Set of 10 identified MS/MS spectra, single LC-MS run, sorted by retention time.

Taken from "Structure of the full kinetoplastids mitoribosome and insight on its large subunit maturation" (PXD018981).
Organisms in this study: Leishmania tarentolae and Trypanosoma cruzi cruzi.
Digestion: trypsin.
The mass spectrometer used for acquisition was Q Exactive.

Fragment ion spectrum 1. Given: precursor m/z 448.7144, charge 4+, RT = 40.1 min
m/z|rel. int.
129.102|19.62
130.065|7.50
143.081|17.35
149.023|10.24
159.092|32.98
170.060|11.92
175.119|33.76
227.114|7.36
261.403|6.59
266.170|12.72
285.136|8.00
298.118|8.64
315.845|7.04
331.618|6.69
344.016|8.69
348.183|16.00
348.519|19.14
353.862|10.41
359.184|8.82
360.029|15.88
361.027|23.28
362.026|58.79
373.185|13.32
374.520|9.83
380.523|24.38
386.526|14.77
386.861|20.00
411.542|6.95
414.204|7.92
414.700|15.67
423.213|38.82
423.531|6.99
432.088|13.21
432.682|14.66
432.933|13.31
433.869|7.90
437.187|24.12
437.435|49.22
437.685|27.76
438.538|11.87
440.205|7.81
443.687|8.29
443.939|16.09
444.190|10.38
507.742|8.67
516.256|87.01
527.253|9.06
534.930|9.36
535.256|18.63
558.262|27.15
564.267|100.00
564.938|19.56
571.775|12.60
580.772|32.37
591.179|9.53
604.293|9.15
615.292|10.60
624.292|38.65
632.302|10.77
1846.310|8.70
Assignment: TSREASEWQREQER
Probability correct: 99%
Chemical formula: C72H114N26O28
Precursor mass error: -0.6 ppm
Share of listed intensity explained: 44%
Bond coverage: 9 of 13
Peaks accounted for: 159.09 = immonium W | 175.12 = y(1) | 359.18 = y(5)(2+) | 373.19 = internal-SRE | 414.20 = y(3)-18 | 414.70 = y(6)-17(2+) | 423.21 = y(6)(2+) | 440.21 = y(10)(3+) | 444.19 = internal-EWQ | 507.74 = y(7)-17(2+) | 516.26 = y(7)(2+) | 527.25 = b(5)-18 | 535.26 = y(12)(3+) | 564.27 = y(13)(3+) | 571.78 = y(8)-18(2+) | 580.77 = y(8)(2+) | 615.29 = y(9)-18(2+) | 624.29 = y(9)(2+) | 632.30 = b(6)

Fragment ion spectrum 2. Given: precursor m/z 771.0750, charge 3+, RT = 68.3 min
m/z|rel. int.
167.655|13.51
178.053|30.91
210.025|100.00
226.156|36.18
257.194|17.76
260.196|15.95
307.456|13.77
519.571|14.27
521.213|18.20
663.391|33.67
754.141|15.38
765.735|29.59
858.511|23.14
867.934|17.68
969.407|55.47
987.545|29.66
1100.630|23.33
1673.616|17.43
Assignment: QGSQHYGVEPKLEAGKDVQLK
Probability correct: 90%
Chemical formula: C101H163N29O33
Precursor mass error: +2.8 ppm
Share of listed intensity explained: 39%
Bond coverage: 5 of 20
Peaks accounted for: 260.20 = y(2) | 521.21 = b(5)-17 | 663.39 = y(12)(2+) | 858.51 = y(8) | 969.41 = b(9)-17 | 987.55 = y(9) | 1100.63 = y(10)

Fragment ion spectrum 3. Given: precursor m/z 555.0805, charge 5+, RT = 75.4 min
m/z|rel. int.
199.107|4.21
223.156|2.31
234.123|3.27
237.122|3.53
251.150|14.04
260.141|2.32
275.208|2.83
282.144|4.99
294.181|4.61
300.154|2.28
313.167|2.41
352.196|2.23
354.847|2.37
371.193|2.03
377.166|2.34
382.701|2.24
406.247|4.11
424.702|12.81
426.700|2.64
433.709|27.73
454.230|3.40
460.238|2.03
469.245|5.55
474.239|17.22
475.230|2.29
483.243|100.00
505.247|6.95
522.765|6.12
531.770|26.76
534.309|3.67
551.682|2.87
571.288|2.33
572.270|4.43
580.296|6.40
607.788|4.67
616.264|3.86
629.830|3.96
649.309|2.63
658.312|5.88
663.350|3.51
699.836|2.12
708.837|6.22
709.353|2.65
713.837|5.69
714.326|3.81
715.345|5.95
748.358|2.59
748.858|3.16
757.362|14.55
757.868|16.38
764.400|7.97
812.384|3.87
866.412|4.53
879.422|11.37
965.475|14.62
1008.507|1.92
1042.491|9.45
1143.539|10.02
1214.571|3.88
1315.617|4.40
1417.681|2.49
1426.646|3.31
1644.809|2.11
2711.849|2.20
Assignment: LHTAGRDDVPPVPTTATYDTEQMKK
Probability correct: 99%
Chemical formula: C119H191N33O41S
Precursor mass error: +2.4 ppm
Share of listed intensity explained: 85%
Bond coverage: 18 of 24
Peaks accounted for: 199.11 = internal-PT | 223.16 = a(2) | 251.15 = b(2) | 260.14 = internal-MK | 275.21 = y(2) | 282.14 = internal-PTT-18 | 294.18 = internal-VPP | 300.15 = internal-PTT | 352.20 = b(3) | 354.85 = b(10)(3+) | 371.19 = internal-PTTA | 382.70 = y(6)(2+) | 406.25 = y(3) | 424.70 = b(8)-18(2+) | 433.71 = b(8)(2+) | 474.24 = b(9)-18(2+) | 483.24 = b(9)(2+) | 505.25 = y(13)(3+) | 522.77 = b(10)-18(2+) | 531.77 = b(10)(2+) | 534.31 = y(4) | 571.29 = b(11)-18(2+) | 572.27 = y(9)(2+) | 580.30 = b(11)(2+) | 607.79 = y(10)(2+) | 629.83 = b(12)(2+) | 649.31 = y(11)-18(2+) | 658.31 = y(11)(2+) | 663.35 = y(5) | 699.84 = y(12)-18(2+) | 708.84 = y(12)(2+) | 748.36 = y(13)-18(2+) | 748.86 = y(13)-18(2+) iso1 | 757.36 = y(13)(2+) | 757.87 = y(13)(2+) iso1 | 764.40 = y(6) | 866.41 = b(8) | 879.42 = y(7) | 965.48 = b(9) | 1042.49 = y(8) | 1143.54 = y(9) | 1214.57 = y(10) | 1315.62 = y(11)

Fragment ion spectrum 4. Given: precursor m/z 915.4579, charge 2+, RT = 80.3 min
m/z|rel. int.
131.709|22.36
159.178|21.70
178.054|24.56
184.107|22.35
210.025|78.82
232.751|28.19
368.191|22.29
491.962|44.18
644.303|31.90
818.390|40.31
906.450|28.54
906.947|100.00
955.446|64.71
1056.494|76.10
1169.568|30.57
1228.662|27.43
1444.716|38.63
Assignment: QSGIQFLTHYNTHQR
Probability correct: 90%
Chemical formula: C80H120N26O24
Precursor mass error: +2.4 ppm
Share of listed intensity explained: 62%
Bond coverage: 5 of 14
Peaks accounted for: 368.19 = b(4)-18 | 644.30 = b(6)-17 | 818.39 = y(6) | 906.45 = p-18(2+) | 906.95 = p-17(2+) | 955.45 = y(7) | 1056.49 = y(8) | 1169.57 = y(9) | 1444.72 = y(11)

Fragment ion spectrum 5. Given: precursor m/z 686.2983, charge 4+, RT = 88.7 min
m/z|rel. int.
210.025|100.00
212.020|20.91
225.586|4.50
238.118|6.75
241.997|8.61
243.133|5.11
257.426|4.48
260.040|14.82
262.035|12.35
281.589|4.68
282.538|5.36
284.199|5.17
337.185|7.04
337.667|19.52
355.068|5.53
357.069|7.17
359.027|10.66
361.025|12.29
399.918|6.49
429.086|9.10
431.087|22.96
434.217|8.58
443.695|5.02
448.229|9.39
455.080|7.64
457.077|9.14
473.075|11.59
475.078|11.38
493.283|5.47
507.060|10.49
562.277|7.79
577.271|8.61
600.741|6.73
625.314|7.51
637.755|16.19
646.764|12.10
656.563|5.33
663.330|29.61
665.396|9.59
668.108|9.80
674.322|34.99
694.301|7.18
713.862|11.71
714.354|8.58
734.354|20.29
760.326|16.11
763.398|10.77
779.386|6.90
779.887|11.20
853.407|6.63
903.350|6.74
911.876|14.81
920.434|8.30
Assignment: (-17.03)-QASHAEGEHTSSSLNSTDWATQMQR
Probability correct: 90%
Chemical formula: C111H168N36O44S
Precursor mass error: -3.5 ppm
Share of listed intensity explained: 23%
Bond coverage: 7 of 24
Peaks accounted for: 434.22 = y(3) | 562.28 = y(4) | 637.76 = b(13)-18(2+) | 646.76 = b(13)(2+) | 663.33 = y(5) | 694.30 = b(14)-18(2+) | 734.35 = y(6) | 760.33 = b(15)(2+) | 903.35 = b(18)-17(2+) | 911.88 = b(18)(2+) | 920.43 = y(7)

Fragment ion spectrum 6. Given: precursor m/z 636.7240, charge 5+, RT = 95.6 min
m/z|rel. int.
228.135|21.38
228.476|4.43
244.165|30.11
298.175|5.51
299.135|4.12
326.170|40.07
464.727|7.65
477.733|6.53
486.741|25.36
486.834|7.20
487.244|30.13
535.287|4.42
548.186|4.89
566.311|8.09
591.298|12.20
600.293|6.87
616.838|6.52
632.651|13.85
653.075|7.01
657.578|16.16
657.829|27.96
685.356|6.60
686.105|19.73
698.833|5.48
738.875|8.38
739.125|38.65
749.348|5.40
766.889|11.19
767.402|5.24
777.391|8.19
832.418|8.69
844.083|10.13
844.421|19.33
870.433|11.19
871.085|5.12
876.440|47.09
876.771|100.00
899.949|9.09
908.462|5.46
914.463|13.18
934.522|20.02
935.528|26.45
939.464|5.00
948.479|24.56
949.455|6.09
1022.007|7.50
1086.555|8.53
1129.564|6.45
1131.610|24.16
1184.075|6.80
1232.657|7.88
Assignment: NIPDLPSNASKFPHEYHTPTSRFPTTPK
Probability correct: 90%
Chemical formula: C144H215N39O43
Precursor mass error: +0.0 ppm
Share of listed intensity explained: 56%
Bond coverage: 12 of 27
Peaks accounted for: 228.14 = b(2) | 244.17 = y(2) | 298.18 = internal-LPS | 299.14 = internal-PSN | 326.17 = internal-IPD | 535.29 = b(5)-18 | 566.31 = y(10)(2+) | 591.30 = y(26)(5+) | 600.29 = y(15)(3+) | 616.84 = y(11)(2+) | 632.65 = y(16)(3+) | 685.36 = y(12)(2+) | 766.89 = y(13)(2+) | 844.08 = y(22)(3+) | 844.42 = y(22)(3+) iso1 | 876.44 = y(23)(3+) | 876.77 = y(23)(3+) iso1 | 899.95 = y(15)(2+) | 939.46 = y(16)-18(2+) | 948.48 = y(16)(2+) | 1022.01 = y(17)(2+) | 1129.56 = y(19)(2+) | 1131.61 = y(10) | 1232.66 = y(11)

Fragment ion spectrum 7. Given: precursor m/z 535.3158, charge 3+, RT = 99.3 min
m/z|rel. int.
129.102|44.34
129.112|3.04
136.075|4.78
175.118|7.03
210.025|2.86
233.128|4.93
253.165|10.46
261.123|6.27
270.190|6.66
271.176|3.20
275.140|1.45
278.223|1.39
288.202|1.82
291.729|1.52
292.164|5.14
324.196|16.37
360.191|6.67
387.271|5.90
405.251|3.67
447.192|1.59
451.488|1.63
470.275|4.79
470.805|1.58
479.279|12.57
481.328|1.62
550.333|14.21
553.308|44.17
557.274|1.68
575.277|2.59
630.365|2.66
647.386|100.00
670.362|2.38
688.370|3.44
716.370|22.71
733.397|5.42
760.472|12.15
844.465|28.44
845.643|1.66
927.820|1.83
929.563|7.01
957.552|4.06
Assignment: LRPADYKIPYVLR
Probability correct: 99%
Chemical formula: C76H122N20O18
Precursor mass error: +0.6 ppm
Share of listed intensity explained: 80%
Bond coverage: 9 of 12
Peaks accounted for: 129.11 = immonium R | 136.08 = immonium Y | 175.12 = y(1) | 233.13 = internal-PY-28 | 253.17 = b(2)-17 | 261.12 = internal-PY | 270.19 = b(2) | 271.18 = y(2)-17 | 288.20 = y(2) | 292.16 = internal-YK | 324.20 = y(5)(2+) | 360.19 = internal-PYV | 387.27 = y(3) | 405.25 = internal-YKI | 470.28 = b(8)-18(2+) | 479.28 = b(8)(2+) | 550.33 = y(4) | 553.31 = b(5) | 575.28 = internal-PADYK | 630.37 = y(5)-17 | 647.39 = y(5) | 716.37 = b(6) | 760.47 = y(6) | 844.47 = b(7) | 957.55 = b(8)

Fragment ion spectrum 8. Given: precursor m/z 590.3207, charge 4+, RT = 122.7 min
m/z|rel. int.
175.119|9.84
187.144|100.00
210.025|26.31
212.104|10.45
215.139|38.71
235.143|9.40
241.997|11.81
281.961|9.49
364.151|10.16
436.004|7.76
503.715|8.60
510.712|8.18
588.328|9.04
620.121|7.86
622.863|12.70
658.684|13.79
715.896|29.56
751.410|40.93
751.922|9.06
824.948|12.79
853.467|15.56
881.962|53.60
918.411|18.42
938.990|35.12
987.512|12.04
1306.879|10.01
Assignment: TILGPNGGFAGEERLVKLEMAR
Probability correct: 90%
Chemical formula: C103H172N30O31S
Precursor mass error: +0.5 ppm
Share of listed intensity explained: 72%
Bond coverage: 10 of 21
Peaks accounted for: 175.12 = y(1) | 187.14 = a(2) | 212.10 = internal-PN | 215.14 = b(2) | 622.86 = y(10)(2+) | 658.68 = y(18)(3+) | 715.90 = y(12)(2+) | 751.41 = y(13)(2+) | 824.95 = y(14)(2+) | 853.47 = y(15)(2+) | 881.96 = y(16)(2+) | 938.99 = y(17)(2+) | 987.51 = y(18)(2+)

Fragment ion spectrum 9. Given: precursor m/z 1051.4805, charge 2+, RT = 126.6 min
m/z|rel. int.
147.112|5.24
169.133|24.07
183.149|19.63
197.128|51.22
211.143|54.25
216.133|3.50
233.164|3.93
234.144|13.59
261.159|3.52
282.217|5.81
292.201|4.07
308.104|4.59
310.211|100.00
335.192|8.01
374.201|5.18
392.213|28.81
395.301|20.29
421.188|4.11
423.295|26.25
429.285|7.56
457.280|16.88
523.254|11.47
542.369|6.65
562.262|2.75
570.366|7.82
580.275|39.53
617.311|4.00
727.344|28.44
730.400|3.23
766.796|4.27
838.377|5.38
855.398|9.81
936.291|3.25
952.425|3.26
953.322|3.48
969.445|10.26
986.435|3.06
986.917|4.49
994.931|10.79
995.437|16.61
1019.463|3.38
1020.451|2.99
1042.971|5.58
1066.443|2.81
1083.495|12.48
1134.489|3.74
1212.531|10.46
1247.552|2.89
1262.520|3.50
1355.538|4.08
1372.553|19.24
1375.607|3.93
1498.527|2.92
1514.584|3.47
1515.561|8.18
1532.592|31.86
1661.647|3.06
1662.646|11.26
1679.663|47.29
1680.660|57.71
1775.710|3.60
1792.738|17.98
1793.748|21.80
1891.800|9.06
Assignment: IPVIFC(+57.02)C(+57.02)ENNQFGMGTSK
Probability correct: 99%
Chemical formula: C90H140N24O28S3
Precursor mass error: +1.6 ppm
Share of listed intensity explained: 96%
Bond coverage: 17 of 17
Peaks accounted for: 147.11 = y(1) | 169.13 = internal-PV-28 | 183.15 = a(2) | 197.13 = internal-PV | 211.14 = b(2) | 216.13 = y(2)-18 | 233.16 = internal-IF-28 | 234.14 = y(2) | 261.16 = internal-IF | 282.22 = a(3) | 292.20 = b(3)-18 | 308.10 = internal-FC(+57.02) | 310.21 = b(3) | 335.19 = y(3) | 374.20 = y(4)-18 | 392.21 = y(4) | 395.30 = a(4) | 421.19 = internal-IFC(+57.02) | 423.30 = b(4) | 457.28 = internal-PVIF | 523.25 = y(5) | 542.37 = a(5) | 562.26 = y(6)-18 | 570.37 = b(5) | 580.28 = y(6) | 617.31 = internal-PVIFC(+57.02) | 727.34 = y(7) | 730.40 = b(6) | 766.80 = y(13)(2+) | 838.38 = y(8)-17 | 855.40 = y(8) | 952.43 = y(9)-17 | 969.45 = y(9) | 986.44 = y(17)-17(2+) | 994.93 = y(17)(2+) | 995.44 = y(17)(2+) iso1 | 1019.46 = b(8) | 1042.97 = p-17(2+) | 1083.50 = y(10) | 1212.53 = y(11) | 1247.55 = b(10) | 1355.54 = y(12)-17 | 1372.55 = y(12) | 1375.61 = b(11) | 1514.58 = y(13)-18 | 1515.56 = y(13)-17 | 1532.59 = y(13) | 1661.65 = y(14)-18 | 1662.65 = y(14)-17 | 1679.66 = y(14) | 1680.66 = y(14) iso1 | 1775.71 = y(15)-17 | 1792.74 = y(15) | 1793.75 = y(15) iso1 | 1891.80 = y(16)

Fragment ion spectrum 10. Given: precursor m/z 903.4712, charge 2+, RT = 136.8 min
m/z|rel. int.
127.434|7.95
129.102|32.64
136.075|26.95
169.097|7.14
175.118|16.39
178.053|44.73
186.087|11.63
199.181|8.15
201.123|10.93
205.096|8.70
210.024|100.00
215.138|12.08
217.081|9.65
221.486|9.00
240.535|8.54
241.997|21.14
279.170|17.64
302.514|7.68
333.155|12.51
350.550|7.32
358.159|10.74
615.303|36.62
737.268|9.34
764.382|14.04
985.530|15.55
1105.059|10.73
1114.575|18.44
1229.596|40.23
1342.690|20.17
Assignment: KRTDEELLEDLQGFI
Probability correct: 90%
Chemical formula: C79H128N20O28
Precursor mass error: +4.0 ppm
Share of listed intensity explained: 33%
Bond coverage: 5 of 14
Peaks accounted for: 279.17 = y(2) | 333.16 = internal-QGF | 358.16 = internal-LED | 615.30 = b(10)(2+) | 764.38 = b(13)(2+) | 985.53 = b(8) | 1114.58 = b(9) | 1229.60 = b(10) | 1342.69 = b(11)